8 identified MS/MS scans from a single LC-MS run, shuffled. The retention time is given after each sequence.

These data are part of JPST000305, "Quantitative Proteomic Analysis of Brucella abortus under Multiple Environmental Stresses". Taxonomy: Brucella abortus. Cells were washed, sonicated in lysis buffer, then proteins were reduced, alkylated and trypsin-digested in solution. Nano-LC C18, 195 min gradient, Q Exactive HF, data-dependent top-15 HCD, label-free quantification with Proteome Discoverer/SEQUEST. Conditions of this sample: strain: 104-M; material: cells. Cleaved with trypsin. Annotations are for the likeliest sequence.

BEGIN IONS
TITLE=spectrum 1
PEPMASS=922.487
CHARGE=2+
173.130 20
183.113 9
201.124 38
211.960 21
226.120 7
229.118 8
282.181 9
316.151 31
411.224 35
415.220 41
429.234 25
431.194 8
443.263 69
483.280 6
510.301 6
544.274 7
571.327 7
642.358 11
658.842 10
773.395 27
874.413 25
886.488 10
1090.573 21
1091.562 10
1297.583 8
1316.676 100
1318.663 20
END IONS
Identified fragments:
| m/z | ion |
|---|---|
| 173.130 | a2 |
| 183.113 | b2-H2O |
| 201.124 | b2 |
| 226.120 | int QP |
| 229.118 | int DL |
| 282.181 | b3-H2O |
| 316.151 | int TVD |
| 415.220 | b4 |
| 429.234 | int TVDL |
| 431.194 | int PEGF |
| 443.263 | y4 |
| 510.301 | b5-H2O |
| 571.327 | y5 |
| 642.358 | y6 |
| 658.842 | y12²⁺ |
| 773.395 | y7 |
| 886.488 | y8 |
| 1090.573 | y10 |
| 1316.676 | y12 |
Best match: VTVDLPEGFIMAQPQAK
Confidence in the match: high
Other contenders: none in contention
Recorded at 64.4 min

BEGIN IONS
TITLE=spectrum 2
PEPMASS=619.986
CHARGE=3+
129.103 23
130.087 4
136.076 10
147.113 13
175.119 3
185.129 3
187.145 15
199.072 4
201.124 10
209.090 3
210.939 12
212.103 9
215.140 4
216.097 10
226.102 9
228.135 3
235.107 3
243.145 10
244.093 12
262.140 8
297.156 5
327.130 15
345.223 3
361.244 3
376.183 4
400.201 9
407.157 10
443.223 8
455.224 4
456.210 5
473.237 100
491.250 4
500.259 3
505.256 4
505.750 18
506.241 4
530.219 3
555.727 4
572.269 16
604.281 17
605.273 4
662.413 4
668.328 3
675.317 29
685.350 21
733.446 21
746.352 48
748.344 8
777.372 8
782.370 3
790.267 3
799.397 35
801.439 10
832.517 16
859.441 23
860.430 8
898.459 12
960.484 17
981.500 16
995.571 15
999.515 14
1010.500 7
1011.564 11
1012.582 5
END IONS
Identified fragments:
| m/z | ion |
|---|---|
| 129.103 | y1-H2O |
| 130.087 | y1-NH3 |
| 147.113 | y1 |
| 185.129 | int IA |
| 187.145 | int TI-CO |
| 201.124 | int VT |
| 212.103 | int PN |
| 215.140 | int TI |
| 228.135 | int IN |
| 243.145 | b2 |
| 262.140 | y2 |
| 297.156 | b3-NH3 |
| 327.130 | int PND |
| 376.183 | y3 |
| 400.201 | b7²⁺ |
| 443.223 | b4 |
| 455.224 | y4-H2O |
| 456.210 | y4-NH3 |
| 473.237 | y4 |
| 491.250 | b9-H2O²⁺ |
| 500.259 | b9²⁺ |
| 572.269 | b5 |
| 604.281 | y5 |
| 668.328 | b6-NH3 |
| 675.317 | y6 |
| 685.350 | b6 |
| 746.352 | y7 |
| 782.370 | b7-NH3 |
| 799.397 | b7 |
| 859.441 | y8 |
| 898.459 | b8 |
| 960.484 | y9 |
| 981.500 | b9-H2O |
| 999.515 | b9 |
Best match: NKAEEINVTIAAMPNDK
Confidence in the match: high
Other contenders: none in contention
Another precursor seems to contribute: NEYVATSITLK, charge 2, m/z 619.84; its peaks: b2 244.093, y3 361.244, b3 407.157, y6 662.413, y7 733.446, y8 832.517
Recorded at 44.3 min

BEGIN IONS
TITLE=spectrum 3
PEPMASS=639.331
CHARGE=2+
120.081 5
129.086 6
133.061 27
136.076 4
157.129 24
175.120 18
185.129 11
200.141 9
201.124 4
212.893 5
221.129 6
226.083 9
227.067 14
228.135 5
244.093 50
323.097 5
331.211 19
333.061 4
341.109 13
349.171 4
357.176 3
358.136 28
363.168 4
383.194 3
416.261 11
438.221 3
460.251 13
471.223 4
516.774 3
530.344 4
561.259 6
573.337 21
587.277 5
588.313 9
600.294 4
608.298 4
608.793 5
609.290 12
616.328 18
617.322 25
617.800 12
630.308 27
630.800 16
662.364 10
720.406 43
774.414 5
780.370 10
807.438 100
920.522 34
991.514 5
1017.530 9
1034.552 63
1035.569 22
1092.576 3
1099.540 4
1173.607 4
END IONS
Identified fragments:
| m/z | ion |
|---|---|
| 120.081 | F immonium |
| 175.120 | y1 |
| 200.141 | int NL-CO |
| 201.124 | int LS |
| 226.083 | b2-H2O |
| 227.067 | b2-NH3 |
| 228.135 | int NL |
| 244.093 | b2 |
| 331.211 | y3 |
| 341.109 | b3-NH3 |
| 358.136 | b3 |
| 460.251 | y4 |
| 471.223 | b4 |
| 573.337 | y5 |
| 720.406 | y6 |
| 807.438 | y7 |
| 920.522 | y8 |
| 1017.530 | y9-NH3 |
| 1034.552 | y9 |
Best match: DQNLSFLEGVR
Confidence in the match: high
Other contenders: none in contention
Recorded at 57.4 min

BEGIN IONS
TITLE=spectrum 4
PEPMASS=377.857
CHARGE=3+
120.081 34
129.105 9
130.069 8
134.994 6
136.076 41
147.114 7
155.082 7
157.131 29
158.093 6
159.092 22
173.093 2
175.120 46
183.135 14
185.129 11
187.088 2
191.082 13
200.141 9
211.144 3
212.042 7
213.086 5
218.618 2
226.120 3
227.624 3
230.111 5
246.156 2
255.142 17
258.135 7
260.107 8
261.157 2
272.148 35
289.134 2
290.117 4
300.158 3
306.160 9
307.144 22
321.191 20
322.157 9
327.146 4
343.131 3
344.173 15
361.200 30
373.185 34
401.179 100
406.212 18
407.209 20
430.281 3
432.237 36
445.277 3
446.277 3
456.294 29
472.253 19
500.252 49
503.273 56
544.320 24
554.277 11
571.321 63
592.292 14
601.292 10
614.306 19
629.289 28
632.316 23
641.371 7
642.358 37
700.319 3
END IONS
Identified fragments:
| m/z | ion |
|---|---|
| 158.093 | y1-NH3 |
| 159.092 | W immonium |
| 175.120 | y1 |
| 300.158 | int VEA |
| 344.173 | y2-NH3 |
| 361.200 | y2 |
| 373.185 | a3 |
| 401.179 | b3 |
| 432.237 | y3 |
| 472.253 | a4 |
| 500.252 | b4 |
| 503.273 | y4 |
| 601.292 | a5 |
| 614.306 | y5-H2O |
| 629.289 | b5 |
| 632.316 | y5 |
Best match: RDEVEAAWR
Confidence in the match: high
Other contenders: none in contention
Recorded at 28.5 min

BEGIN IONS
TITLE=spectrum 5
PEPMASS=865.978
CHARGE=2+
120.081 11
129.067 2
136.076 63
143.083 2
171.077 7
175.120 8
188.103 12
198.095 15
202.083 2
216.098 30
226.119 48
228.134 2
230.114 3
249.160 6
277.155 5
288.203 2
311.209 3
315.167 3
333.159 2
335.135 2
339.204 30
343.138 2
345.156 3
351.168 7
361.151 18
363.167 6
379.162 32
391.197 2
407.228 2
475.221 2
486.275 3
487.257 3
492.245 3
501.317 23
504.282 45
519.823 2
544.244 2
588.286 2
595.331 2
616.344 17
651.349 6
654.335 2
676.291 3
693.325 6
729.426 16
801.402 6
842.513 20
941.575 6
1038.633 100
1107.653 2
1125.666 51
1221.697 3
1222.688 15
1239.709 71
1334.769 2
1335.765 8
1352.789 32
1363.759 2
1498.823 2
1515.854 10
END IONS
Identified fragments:
| m/z | ion |
|---|---|
| 136.076 | Y immonium |
| 175.120 | y1 |
| 188.103 | a2 |
| 202.083 | int NS |
| 216.098 | b2 |
| 228.134 | int LN |
| 249.160 | int YL-CO |
| 277.155 | int YL |
| 288.203 | y2 |
| 315.167 | int LNS |
| 351.168 | a3 |
| 361.151 | b3-H2O |
| 379.162 | b3 |
| 391.197 | int YLN |
| 475.221 | b4-NH3 |
| 492.245 | b4 |
| 501.317 | y4 |
| 519.823 | y9²⁺ |
| 588.286 | b5-H2O |
| 616.344 | y5 |
| 676.291 | b6-NH3 |
| 693.325 | b6 |
| 729.426 | y6 |
| 842.513 | y7 |
| 941.575 | y8 |
| 1038.633 | y9 |
| 1107.653 | y10-H2O |
| 1125.666 | y10 |
| 1221.697 | y11-H2O |
| 1222.688 | y11-NH3 |
| 1239.709 | y11 |
| 1334.769 | y12-H2O |
| 1335.765 | y12-NH3 |
| 1352.789 | y12 |
| 1498.823 | y13-NH3 |
| 1515.854 | y13 |
Best match: NTYLNSPVLLDNVLR
Confidence in the match: high
Other contenders: none in contention
Recorded at 68.7 min

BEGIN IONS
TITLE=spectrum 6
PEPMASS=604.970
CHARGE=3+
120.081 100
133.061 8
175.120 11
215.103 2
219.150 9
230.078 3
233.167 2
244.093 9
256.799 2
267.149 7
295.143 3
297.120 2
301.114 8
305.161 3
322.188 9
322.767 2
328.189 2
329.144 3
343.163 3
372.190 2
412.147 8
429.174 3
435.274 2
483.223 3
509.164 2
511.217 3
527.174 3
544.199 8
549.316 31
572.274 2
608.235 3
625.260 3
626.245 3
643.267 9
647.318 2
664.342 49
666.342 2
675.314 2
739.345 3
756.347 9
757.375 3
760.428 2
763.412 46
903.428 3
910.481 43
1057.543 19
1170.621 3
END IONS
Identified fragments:
| m/z | ion |
|---|---|
| 120.081 | F immonium |
| 175.120 | y1 |
| 215.103 | int DV |
| 230.078 | int DN |
| 244.093 | b2 |
| 267.149 | int FF-CO |
| 295.143 | int FF |
| 301.114 | b3 |
| 305.161 | y2-NH3 |
| 322.188 | y2 |
| 328.189 | int DVL |
| 329.144 | int VDN |
| 343.163 | int QDV |
| 412.147 | b4-NH3 |
| 429.174 | b4 |
| 435.274 | y3 |
| 527.174 | b5-NH3 |
| 544.199 | b5 |
| 549.316 | y4 |
| 625.260 | b6-H2O |
| 626.245 | b6-NH3 |
| 643.267 | b6 |
| 647.318 | y5-NH3 |
| 664.342 | y5 |
| 756.347 | b7 |
| 763.412 | y6 |
| 903.428 | b8 |
| 910.481 | y7 |
| 1057.543 | y8 |
| 1170.621 | y9 |
Best match: DQGQDVLFFVDNIFR
Confidence in the match: high
Other contenders: none in contention
Recorded at 81.1 min

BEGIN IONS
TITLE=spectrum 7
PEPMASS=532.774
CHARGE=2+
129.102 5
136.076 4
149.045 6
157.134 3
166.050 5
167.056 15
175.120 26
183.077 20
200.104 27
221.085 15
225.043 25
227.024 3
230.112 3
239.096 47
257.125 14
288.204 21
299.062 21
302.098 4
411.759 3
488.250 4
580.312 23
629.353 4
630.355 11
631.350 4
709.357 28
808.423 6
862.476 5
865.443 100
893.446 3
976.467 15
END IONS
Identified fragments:
| m/z | ion |
|---|---|
| 136.076 | Y immonium |
| 175.120 | y1 |
| 183.077 | b2-NH3 |
| 200.104 | b2 |
| 257.125 | b3 |
| 288.204 | y2 |
| 488.250 | y8-H2O²⁺ |
| 580.312 | y4 |
| 709.357 | y5 |
| 808.423 | y6 |
| 865.443 | y7 |
Best match: AQGVEYELR
Confidence in the match: high
Other contenders: none in contention
Recorded at 33.8 min

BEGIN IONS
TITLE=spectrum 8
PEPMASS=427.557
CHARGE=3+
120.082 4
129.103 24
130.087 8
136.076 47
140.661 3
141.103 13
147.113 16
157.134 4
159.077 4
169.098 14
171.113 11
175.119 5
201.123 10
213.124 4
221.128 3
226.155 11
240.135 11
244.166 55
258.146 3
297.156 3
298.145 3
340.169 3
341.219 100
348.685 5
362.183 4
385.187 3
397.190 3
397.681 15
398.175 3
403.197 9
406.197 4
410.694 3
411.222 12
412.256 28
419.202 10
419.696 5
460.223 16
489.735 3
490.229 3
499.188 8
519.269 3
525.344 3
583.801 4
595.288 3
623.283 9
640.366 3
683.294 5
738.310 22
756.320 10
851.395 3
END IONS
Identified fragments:
| m/z | ion |
|---|---|
| 129.103 | y1-H2O |
| 130.087 | y1-NH3 |
| 136.076 | Y immonium |
| 141.103 | int AP-CO |
| 147.113 | y1 |
| 169.098 | int AP |
| 171.113 | y3²⁺ |
| 226.155 | y2-H2O |
| 240.135 | b2-H2O |
| 244.166 | y2 |
| 258.146 | b2 |
| 341.219 | y3 |
| 403.197 | b3-H2O |
| 412.256 | y4 |
| 460.223 | b4-H2O |
| 525.344 | y5 |
| 623.283 | b5-H2O |
| 640.366 | y6 |
| 738.310 | b6-H2O |
| 756.320 | b6 |
| 851.395 | b7-H2O |
Best match: EKYGYDLAPPK
Confidence in the match: high
Other contenders: none in contention
Recorded at 34.3 min